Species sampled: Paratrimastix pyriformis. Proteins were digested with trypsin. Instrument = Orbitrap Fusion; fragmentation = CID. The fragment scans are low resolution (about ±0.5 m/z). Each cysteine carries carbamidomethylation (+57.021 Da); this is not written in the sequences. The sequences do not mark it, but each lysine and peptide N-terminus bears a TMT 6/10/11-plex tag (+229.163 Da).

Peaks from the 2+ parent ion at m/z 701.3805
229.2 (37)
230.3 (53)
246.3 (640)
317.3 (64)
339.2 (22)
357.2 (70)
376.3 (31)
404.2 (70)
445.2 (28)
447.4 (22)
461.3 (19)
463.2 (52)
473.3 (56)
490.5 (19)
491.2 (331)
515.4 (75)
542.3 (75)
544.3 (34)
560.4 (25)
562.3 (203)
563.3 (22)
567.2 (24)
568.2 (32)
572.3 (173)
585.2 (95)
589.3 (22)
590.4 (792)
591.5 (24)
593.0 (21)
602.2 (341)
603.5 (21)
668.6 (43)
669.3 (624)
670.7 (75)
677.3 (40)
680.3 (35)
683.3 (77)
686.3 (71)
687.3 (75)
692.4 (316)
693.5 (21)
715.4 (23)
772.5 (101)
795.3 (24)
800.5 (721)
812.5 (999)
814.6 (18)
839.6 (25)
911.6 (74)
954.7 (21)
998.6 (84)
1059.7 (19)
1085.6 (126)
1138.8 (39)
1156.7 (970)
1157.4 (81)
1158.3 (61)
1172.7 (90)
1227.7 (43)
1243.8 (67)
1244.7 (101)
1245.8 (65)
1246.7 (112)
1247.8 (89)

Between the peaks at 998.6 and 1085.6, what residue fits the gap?
Observed 87.0, residue mass 87.0, matched to serine (S).

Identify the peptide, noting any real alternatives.
SSSVPIPGSDAR
Posterior probability: 0.99

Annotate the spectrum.
229.2	y2-NH3
246.3	y2
317.3	b1
376.3	a2
404.2	b2
473.3	b3-H2O
491.2	b3
562.3	a4
572.3	b4-H2O
590.4	b4
591.5	b4 13C
602.2	y6
669.3	b5-H2O
687.3	b5
692.4	prec-H2O²⁺
715.4	y7
772.5	a6
800.5	b6
812.5	y8
911.6	y9
954.7	b8
998.6	y10
1085.6	y11
1138.8	b10-H2O
1156.7	b10
1227.7	b11

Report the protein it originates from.
Pyrophosphate:fructose 6-phosphate phosphotransferase (PAPYR_7759, A0ABQ8UHM6), residues 3 to 14.

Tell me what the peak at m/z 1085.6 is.
The m/z 1085.6 peak is y11, meaning the last 11 residues (SSVPIPGSDAR), charge 1+.

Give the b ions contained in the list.
b1, b2, b3, b4, b5, b6, b8, b10 and b11.